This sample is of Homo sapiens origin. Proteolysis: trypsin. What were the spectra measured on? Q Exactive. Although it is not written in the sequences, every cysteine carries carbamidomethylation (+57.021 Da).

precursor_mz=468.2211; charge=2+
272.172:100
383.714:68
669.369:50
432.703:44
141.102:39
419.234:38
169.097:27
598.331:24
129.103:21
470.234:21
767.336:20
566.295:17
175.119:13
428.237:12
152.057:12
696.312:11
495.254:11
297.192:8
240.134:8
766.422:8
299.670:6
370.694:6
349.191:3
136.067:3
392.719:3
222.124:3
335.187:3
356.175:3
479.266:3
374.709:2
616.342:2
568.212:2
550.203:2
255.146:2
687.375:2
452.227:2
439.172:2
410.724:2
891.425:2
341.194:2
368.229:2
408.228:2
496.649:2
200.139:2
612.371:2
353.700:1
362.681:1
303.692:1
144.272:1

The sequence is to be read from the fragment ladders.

The precursor ion at m/z 468.2211 carries charge 2+, so its neutral mass is 934.428 Da.

y ladder, starting at 19.018 for water plus a proton, read from the C-terminus:
y1 175.119: +156.101 = R
y2 272.172: +97.053 = P
y3 439.172: +167.000 = S(+79.97)
y4 568.212: +129.040 = E
y5 696.312: +128.100 = K
The whole peptide (MH+) lies 239.12 above the last y ion, matching a stretch that the mass alone does not identify

From a start of one proton (1.007), the b ions read from the N-terminal end:
b2 169.097: +168.090 = a gap that could be A + P
b3 240.134: +71.037 = A
b4 368.229: +128.095 = K

Putting the steps together: [168.090]AKES[Phospho]PR. This is not a full sequence.

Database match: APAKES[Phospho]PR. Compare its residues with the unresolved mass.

AP weighs 168.090, for the gap of 168.090.
Calculated mass 934.427 Da; observed 934.428 Da.

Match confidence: secure
Matched peaks: y1 = 175.119, y2 = 272.172, y3 = 439.172, y4 = 568.212, y5 = 696.312, y7++ = 432.703, b2 = 169.097, b3 = 240.134, b4 = 368.229, y2-NH3 = 255.146, y3-H3PO4 = 341.194, y4-H3PO4 = 470.234, y4-H2O = 550.203, y5-H3PO4 = 598.331, y5-H3PO4++ = 299.670, y6-H3PO4 = 669.369, y6-H3PO4++ = 335.187, y7-H3PO4 = 766.422, y7-H3PO4++ = 383.714, b3-H2O = 222.124, b5-H2O = 479.266, b6-H3PO4 = 566.295, a2 = 141.102, precursor-H3PO4++ = 419.234, AK internal = 200.139, PAK internal = 297.192